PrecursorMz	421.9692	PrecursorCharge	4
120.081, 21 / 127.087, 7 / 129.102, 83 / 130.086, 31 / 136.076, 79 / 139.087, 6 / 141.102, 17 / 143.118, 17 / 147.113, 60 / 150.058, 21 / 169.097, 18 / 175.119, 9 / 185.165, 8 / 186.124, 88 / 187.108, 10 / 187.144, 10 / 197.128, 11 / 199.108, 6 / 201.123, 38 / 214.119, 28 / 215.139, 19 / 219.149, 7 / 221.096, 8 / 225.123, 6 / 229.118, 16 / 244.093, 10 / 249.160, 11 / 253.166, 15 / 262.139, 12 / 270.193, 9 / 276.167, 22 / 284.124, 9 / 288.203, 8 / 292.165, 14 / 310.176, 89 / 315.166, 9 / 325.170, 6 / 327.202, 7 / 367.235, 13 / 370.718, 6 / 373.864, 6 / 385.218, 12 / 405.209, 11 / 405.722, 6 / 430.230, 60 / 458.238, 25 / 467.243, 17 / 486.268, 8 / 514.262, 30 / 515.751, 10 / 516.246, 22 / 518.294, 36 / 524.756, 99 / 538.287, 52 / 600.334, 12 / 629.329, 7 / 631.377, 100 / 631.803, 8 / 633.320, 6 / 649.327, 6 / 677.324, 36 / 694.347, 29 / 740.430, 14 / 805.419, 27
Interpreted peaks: y(1) (147.11) | y(2) (310.18) | y(4) (538.29) | b(2) (270.19) | b(3) (385.22) | b(4) (514.26) | b(5) (677.32) | b(6) (805.42) | b(7)²⁺ (467.24) | b(8)²⁺ (524.76) | b(10)²⁺ (631.80) | y(1)-H2O (129.10) | y(1)-NH3 (130.09) | y(2)-H2O (292.17) | b(2)-NH3 (253.17) | b(2)-NH3²⁺ (127.09) | b(7)-H2O²⁺ (458.24) | b(8)-H2O²⁺ (515.75) | b(8)-NH3²⁺ (516.25) | a(4) (486.27) | a(5) (649.33) | int. DI-CO (201.12) | int. DI (229.12) | int. QD (244.09) | Imm-Y (136.08)
Sequence: LRDEYKQDVDIYK
Chance of being right: 99%
Mods: none; Elemental formula: C75H117N19O25; Precursor error: +0.5 ppm; Matched intensity: 53%; Bond coverage: 11 of 12; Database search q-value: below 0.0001; Protein match: Carboxyl transferase domain protein (MXAN_3759, Q1D5Y2); Residues: 457-469

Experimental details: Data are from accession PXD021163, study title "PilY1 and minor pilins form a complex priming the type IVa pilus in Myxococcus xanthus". Sample source (organism): Myxococcus xanthus DK 1622. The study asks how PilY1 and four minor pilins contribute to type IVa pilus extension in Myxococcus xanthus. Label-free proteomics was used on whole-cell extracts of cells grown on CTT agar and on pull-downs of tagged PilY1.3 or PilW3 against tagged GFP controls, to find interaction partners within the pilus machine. Recorded for this sample: strain: DK1622 derivative. The digesting enzyme was trypsin. Recorded on Q Exactive.